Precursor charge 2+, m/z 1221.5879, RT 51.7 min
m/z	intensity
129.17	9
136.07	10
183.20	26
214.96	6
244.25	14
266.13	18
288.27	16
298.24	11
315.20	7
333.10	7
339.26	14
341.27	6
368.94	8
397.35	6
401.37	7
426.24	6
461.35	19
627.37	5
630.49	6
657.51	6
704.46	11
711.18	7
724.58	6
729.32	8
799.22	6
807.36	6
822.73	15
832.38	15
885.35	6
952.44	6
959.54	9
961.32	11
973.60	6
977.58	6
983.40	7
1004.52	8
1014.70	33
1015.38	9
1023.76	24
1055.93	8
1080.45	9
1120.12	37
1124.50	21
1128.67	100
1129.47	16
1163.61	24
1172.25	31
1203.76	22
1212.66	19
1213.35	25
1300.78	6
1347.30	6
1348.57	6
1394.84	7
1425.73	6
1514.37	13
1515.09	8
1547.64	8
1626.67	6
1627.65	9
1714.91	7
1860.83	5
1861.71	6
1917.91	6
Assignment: VSPIQGFSSNWDYEKNEWKK
Match confidence: 98%
Formula: C112H160N28O34; Theoretical neutral mass: 2441.1652 Da; Precursor mass error: -1.6 ppm; Matched intensity: 52%; Bonds covered: 15 of 19; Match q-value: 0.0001
Assignments: y18(2+) = 1128.67, y16-18(2+) = 1014.70, y19(2+) = 1172.25, y16(2+) = 1023.76, b11 = 1203.76, y8 = 1124.50, p-18(2+) = 1212.66, y3 = 461.35, b3-18 = 266.13, y6 = 832.38, y5 = 704.46, y7 = 961.32, Y immonium = 136.07, y15(2+) = 959.54, y17(2+) = 1080.45, y1-18 = 129.17, b7 = 729.32, y15 = 1917.91, y14 isotope = 1861.71, y12 = 1626.67, b9-18 = 885.35, y10 = 1425.73, b4 = 397.35, b12-18 = 1300.78, b8-17 = 799.22, y14 = 1860.83

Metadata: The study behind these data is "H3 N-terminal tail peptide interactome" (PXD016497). Source species: Xenopus laevis. enzyme=trypsin. Spectra were acquired by HCD fragmentation; the instrument was Orbitrap Fusion. Fragment masses are of low resolution, good to about 0.5 m/z.